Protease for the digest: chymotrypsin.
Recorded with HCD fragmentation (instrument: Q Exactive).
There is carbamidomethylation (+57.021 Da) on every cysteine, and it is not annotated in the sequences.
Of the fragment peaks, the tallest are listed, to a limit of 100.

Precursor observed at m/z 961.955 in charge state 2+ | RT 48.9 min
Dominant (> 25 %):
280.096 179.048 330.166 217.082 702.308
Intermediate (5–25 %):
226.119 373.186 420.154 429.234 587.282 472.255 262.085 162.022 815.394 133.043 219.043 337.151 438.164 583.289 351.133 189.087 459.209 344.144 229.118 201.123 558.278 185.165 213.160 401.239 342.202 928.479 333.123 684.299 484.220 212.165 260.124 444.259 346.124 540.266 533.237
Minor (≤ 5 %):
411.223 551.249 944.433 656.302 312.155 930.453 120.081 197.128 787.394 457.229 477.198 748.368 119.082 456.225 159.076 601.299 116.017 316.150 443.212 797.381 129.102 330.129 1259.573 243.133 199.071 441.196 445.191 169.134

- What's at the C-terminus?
  Cysteine, C.

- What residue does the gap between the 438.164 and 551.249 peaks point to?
  Gap of 113.085 observed, consistent with residue mass 113.084 for leucine or isoleucine (L/I).

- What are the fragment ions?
  179.048 -> y1 +C; 280.096 -> y2 +T; 351.133 -> y3 +A; 438.164 -> y4 +S; 551.249 -> y5 +I; 217.082 -> b2 +SE; 330.166 -> b3 +L; 429.234 -> b4 +V; 558.278 -> b5 +E; 930.453 -> b8 +PQF; 1259.573 -> b11 +VDD; 262.085 -> y2-H2O; 333.123 -> y3-H2O; 420.154 -> y4-H2O; 533.237 -> y5-H2O; 199.071 -> b2-H2O; 312.155 -> b3-H2O; 411.223 -> b4-H2O; 540.266 -> b5-H2O; 189.087 -> a2; 401.239 -> a4; 159.076 -> internal-SA; 185.165 -> internal-LV-CO; 201.123 -> internal-IS; 213.160 -> internal-LV; 226.119 -> internal-PQ; 229.118 -> internal-VE; 243.133 -> internal-EL; 260.124 -> internal-SAT; 330.129 -> internal-VDD; 342.202 -> internal-ELV; 344.144 -> internal-DDI; 373.186 -> internal-PQF; 443.212 -> internal-VDDI; 457.229 -> internal-DDII; 472.255 -> internal-PQFV; 477.198 -> internal-FVDD; 587.282 -> internal-PQFVD; 702.308 -> internal-PQFVDD; 120.081 -> Imm-F; 133.043 -> Imm-C(cam)

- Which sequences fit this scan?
  1) SELVEPQFVDDIISATC (confidence 99%)

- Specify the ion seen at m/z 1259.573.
  Identity of m/z 1259.573: b11 - the first 11 residues (SELVEPQFVDD), charge 1+.

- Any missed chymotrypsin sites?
  The number of missed sites is 2: after L3 and F8.